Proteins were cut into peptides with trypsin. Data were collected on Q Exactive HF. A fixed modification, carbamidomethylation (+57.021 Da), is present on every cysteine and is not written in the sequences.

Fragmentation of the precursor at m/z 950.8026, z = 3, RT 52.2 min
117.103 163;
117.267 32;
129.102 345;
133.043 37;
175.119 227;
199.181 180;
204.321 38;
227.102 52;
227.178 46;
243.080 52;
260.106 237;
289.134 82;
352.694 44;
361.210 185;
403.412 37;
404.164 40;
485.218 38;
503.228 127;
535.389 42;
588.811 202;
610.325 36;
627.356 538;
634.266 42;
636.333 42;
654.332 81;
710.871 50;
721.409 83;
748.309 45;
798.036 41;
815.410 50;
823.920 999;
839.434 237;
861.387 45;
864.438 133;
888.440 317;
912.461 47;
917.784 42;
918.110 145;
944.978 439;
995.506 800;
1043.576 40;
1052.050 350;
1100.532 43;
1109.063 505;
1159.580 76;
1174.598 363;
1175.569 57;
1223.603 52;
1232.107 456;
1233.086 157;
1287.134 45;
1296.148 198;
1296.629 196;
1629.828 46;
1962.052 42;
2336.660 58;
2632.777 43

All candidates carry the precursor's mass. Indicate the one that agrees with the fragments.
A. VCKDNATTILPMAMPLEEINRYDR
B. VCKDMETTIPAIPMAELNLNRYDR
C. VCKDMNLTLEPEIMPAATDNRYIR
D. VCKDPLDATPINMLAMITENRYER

Answer: C, VCKDMNLTLEPEIMPAATDNRYIR. b and y ions matched: 6 for A, 8 for B, 20 for C and 6 for D.

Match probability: 0.99
Peak assignments: {"133.043": "imm C(cam)", "175.119": "y1", "227.102": "int EP", "260.106": "b2", "289.134": "int CK", "352.694": "y5-NH3^2+", "361.210": "y5^2+", "485.218": "b4-H2O", "503.228": "b4", "588.811": "y10^2+", "634.266": "b5", "654.332": "y11^2+", "710.871": "y12^2+", "721.409": "y5", "748.309": "b6", "815.410": "y14-NH3^2+", "823.920": "y14^2+", "861.387": "b7", "864.438": "y22^3+", "888.440": "y15^2+", "917.784": "y23^3+", "944.978": "y16^2+", "995.506": "y17^2+", "1052.050": "y18^2+", "1109.063": "y19^2+", "1159.580": "y10-NH3", "1174.598": "y20^2+", "1223.603": "y21-NH3^2+", "1232.107": "y21^2+", "1287.134": "y22-H2O^2+", "1296.148": "y22^2+", "1629.828": "y14-NH3"}